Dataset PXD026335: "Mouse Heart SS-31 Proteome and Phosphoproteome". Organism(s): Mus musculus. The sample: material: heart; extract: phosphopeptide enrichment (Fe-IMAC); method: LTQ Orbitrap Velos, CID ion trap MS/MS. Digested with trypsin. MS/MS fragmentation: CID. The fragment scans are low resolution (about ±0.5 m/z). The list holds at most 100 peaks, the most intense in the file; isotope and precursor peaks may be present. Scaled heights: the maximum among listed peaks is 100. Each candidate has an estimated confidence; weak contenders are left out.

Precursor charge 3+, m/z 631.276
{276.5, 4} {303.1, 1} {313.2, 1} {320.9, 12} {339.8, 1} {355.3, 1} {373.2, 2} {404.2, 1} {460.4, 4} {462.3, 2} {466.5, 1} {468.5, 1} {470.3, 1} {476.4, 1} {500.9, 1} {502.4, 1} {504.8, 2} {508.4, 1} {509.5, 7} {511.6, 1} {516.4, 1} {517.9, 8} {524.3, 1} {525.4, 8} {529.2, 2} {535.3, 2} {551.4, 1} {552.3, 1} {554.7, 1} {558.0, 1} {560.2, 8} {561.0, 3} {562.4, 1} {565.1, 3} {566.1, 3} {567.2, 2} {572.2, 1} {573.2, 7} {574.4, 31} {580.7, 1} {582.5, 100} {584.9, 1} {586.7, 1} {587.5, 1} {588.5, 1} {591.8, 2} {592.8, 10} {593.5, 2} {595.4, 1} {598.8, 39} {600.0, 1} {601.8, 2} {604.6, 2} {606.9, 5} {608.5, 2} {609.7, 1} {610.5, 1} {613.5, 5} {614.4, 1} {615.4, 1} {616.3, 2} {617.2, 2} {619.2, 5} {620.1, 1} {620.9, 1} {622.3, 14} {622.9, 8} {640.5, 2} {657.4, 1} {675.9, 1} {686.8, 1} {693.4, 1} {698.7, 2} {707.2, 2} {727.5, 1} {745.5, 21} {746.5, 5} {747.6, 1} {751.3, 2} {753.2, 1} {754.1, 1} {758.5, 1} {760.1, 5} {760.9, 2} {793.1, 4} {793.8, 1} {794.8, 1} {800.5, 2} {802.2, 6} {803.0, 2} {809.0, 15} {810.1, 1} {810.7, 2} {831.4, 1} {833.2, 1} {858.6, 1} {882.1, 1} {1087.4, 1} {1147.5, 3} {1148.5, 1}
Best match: RRSES[Phospho]S[Phospho]GNLPSVADTR
Chance of being right: 0.45
Close rivals: RRS[Phospho]ESS[Phospho]GNLPSVADTR, probability 0.30; RRS[Phospho]ES[Phospho]SGNLPSVADTR, probability 0.25
Too few site-determining ions to place the modification firmly.
From protein: A-kinase anchor protein 1, mitochondrial (Akap1, O08715) | Location: 99-114 | Neutral mass: 1890.806 Da
Annotated peaks (best match): 517.9 (b8(2+)), 525.4 (b9-H3PO4(2+)), 574.4 (b9(2+)), 598.8 (precursor-H3PO4(3+)), 622.9 (b10(2+)), 745.5 (y7), 746.5 (y7 13C), 760.1 (b14-H3PO4(2+)), 809.0 (b14(2+)), 810.7 (b15-H3PO4(2+)), 1147.5 (b9), 1148.5 (b9 13C)